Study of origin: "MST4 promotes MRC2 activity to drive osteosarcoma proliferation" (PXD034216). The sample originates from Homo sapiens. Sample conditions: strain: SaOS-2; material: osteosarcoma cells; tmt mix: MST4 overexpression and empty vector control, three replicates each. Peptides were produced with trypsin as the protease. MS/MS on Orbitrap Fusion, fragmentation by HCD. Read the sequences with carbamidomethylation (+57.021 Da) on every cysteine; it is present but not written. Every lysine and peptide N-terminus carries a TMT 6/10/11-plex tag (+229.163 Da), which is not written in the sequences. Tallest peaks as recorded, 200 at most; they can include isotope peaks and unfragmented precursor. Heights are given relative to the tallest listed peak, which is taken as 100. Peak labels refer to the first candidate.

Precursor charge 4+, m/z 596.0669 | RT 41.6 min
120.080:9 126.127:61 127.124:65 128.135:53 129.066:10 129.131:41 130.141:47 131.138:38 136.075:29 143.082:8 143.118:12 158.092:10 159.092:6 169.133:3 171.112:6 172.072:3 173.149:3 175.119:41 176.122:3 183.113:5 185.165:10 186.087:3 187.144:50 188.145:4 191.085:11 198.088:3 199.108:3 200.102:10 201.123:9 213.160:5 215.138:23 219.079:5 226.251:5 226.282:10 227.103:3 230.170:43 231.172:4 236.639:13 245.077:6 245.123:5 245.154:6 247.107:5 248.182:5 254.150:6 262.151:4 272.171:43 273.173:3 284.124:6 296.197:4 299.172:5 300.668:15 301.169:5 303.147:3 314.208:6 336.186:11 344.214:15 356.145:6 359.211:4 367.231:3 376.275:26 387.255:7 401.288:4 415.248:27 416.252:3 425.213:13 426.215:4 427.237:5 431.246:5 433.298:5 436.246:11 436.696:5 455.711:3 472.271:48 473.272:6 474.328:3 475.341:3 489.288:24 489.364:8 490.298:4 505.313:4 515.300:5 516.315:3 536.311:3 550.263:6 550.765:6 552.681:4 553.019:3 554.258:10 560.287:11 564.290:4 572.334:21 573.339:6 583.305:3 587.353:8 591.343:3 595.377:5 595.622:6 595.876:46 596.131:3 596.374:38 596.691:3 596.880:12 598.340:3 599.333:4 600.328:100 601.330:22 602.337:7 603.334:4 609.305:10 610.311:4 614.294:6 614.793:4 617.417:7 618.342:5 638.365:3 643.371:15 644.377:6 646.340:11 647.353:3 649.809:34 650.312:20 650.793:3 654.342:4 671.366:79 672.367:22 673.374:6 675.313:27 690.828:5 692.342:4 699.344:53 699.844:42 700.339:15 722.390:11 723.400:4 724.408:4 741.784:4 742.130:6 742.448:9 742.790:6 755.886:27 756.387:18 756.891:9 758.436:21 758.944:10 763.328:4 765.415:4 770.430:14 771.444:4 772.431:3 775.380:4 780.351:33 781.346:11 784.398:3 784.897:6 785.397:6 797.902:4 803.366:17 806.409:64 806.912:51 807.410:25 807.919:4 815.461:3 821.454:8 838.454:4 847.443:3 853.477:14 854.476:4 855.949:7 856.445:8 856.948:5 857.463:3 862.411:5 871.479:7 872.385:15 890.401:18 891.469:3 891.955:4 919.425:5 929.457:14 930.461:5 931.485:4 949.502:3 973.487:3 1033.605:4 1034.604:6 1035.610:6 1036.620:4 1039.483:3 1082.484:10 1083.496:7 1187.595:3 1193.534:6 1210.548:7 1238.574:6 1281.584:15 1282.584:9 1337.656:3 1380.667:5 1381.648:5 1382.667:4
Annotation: b4+ = 600.328, b5+ = 671.366, reporter ion = 127.124, y13++ = 806.409, reporter ion = 126.127, reporter ion = 128.135, y11++ = 699.344, y13++ 13C = 806.912, int TI-CO = 187.144, b3+ = 472.271, reporter ion = 130.141, cleaved tag = 230.170, y11++ 13C = 699.844, y1+ = 175.119, reporter ion = 129.131, reporter ion = 131.138, y10++ = 649.809, y6+ = 780.351, immonium Y = 136.075, y12++ = 755.886, b2+ = 415.248, y13++ 13C2 = 807.410, int TI = 215.138, b5+ 13C = 672.367, b4+ 13C = 601.330, a4+ = 572.334, y10++ 13C = 650.312, y12++ 13C = 756.387, a5+ = 643.371, y10-NH3+ = 1281.584, b1+ = 344.214, b6+ = 770.430, b7-H2O+ = 853.477, y3+ = 425.213, int AV-CO = 143.118, int AG = 129.066, y4+ = 554.258, y8-NH3+ = 1082.484, y1-NH3+ = 158.092, int QA = 200.102, int IV-CO = 185.165, int VT = 201.123, y10-NH3+ 13C = 1282.584, y12++ 13C2 = 756.891, y14++ 13C = 856.445, a2+ = 387.255, y14++ = 855.949, y9-NH3+ = 1210.548, y8-NH3+ 13C = 1083.496, b7+ = 871.479, b4+ 13C2 = 602.337, int VTI = 314.208, int AV = 171.112, b3+ 13C = 473.272, a4+ 13C = 573.339, y8++ = 550.263, a5+ 13C = 644.377, b5+ 13C2 = 673.374, y9++ = 614.294, y8++ 13C = 550.765, int PEE = 356.145, int VT-H2O = 183.113, int QAV = 299.172, y7-NH3+ = 919.425, int IV = 213.160, y14++ 13C2 = 856.948, y2-NH3+ = 245.123, y11-NH3+ = 1380.667, y11-NH3++ = 690.828, y13-NH3++ = 797.902, b7-H2O+ 13C = 854.476, cleaved tag 13C = 231.172, b5-NH3+ = 654.342, y2+ = 262.151, y6-NH3+ = 763.328, int TI-CO 13C = 188.145, y3+ 13C = 426.215, y9++ 13C = 614.793, int VTI-H2O = 296.197, b2+ 13C = 416.252, b4-NH3+ = 583.305, int GQ = 186.087, y15++ = 891.469, int PE-CO = 199.108, int PE = 227.103, y1+ 13C = 176.122
Top hit: NAGQAVTIVAQYRPEEYSR (0.99)
Elemental formula: C101[13C]4H166N29[15N]O33
Taxon: Homo sapiens
Residues the ladder does not order: Y12-R13, P14-E15